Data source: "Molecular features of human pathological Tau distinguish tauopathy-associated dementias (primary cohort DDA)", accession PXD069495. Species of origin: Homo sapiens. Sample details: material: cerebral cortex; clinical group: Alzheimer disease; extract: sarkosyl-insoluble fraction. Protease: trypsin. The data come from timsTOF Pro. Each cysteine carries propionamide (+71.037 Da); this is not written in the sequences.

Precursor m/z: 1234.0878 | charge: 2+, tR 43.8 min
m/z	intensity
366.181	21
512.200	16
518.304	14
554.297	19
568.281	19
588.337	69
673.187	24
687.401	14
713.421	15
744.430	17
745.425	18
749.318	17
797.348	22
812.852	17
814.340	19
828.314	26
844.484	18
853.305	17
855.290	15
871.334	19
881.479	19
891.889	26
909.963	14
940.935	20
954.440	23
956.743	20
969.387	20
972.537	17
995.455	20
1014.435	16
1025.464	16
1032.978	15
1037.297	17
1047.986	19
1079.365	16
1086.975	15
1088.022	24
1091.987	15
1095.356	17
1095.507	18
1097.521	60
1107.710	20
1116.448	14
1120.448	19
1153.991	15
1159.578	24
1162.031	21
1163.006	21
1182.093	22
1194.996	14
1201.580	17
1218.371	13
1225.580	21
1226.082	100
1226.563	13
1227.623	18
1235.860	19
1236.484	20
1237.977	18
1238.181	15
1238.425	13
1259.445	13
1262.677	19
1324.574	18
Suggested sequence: HIDCAHVYQNENEVGVAIQEK
Probability: 90%
Lower-ranked matches: none close
Elemental formula: C105H163N31O36S
Calculated monoisotopic mass: 2466.1598 Da
Error: +0.5 ppm
Intensity explained: 13%
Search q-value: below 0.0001
Protein's organism: Homo sapiens
Measured neutral mass: 2466.161 Da
Fragment ions:
588.337,y5
1225.580,parent-NH3(2+)
366.181,b3
812.852,b13(2+)
972.537,y9
744.430,y7
687.401,y6